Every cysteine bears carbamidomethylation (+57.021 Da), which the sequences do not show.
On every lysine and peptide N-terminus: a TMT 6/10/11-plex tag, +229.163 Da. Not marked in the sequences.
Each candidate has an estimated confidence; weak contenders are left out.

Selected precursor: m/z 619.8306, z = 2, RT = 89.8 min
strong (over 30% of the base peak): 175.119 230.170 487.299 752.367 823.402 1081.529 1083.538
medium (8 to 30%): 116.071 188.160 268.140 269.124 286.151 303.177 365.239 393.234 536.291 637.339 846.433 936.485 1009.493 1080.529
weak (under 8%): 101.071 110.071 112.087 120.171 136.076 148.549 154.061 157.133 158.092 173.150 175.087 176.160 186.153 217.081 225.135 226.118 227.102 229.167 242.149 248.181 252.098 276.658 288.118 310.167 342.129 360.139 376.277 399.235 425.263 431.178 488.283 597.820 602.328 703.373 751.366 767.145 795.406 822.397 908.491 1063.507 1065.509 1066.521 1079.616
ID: YE(+14.02)TDAIQR
Assignment confidence: 0.90
Alternative assignments: none close
Modifications: methylation on E2
Calculated mass: 1237.6506 Da
Mass error: -3.2 ppm
Precursor neutral mass: 1237.647 Da
Annotated peaks:
| m/z | ion |
|---|---|
| 101.071 | imm Q |
| 112.087 | imm R-NH3 |
| 136.076 | imm Y |
| 158.092 | y1-NH3 |
| 175.119 | y1 |
| 217.081 | internal TD |
| 230.170 | cleaved tag |
| 242.149 | internal IQ |
| 286.151 | y2-NH3 |
| 288.118 | internal TDA |
| 303.177 | y2 |
| 342.129 | internal E(+14.02)TD-H2O |
| 360.139 | internal E(+14.02)TD |
| 365.239 | a1 |
| 393.234 | b1 |
| 399.235 | y3-NH3 |
| 431.178 | internal E(+14.02)TDA |
| 487.299 | y4 |
| 536.291 | b2 |
| 602.328 | y5 |
| 637.339 | b3 |
| 703.373 | y6 |
| 752.367 | b4 |
| 795.406 | a5 |
| 823.402 | b5 |
| 846.433 | y7 |
| 908.491 | a6 |
| 936.485 | b6 |

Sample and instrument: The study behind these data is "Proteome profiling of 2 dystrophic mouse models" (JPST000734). The sample originates from Mus musculus. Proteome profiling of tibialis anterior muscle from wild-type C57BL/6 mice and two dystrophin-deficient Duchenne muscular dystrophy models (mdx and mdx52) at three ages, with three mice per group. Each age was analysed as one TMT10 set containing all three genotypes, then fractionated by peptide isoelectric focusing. Conditions of this sample: strain: C57BL/6 background; material: tibialis anterior muscle; health: mixed: healthy and Duchenne muscular dystrophy models; time: 16 weeks of age; multiplexed genotypes: wild type, mdx, mdx52 (3 mice each). Protein cleavage by trypsin. Mass spectrometer Q Exactive, fragmentation HCD.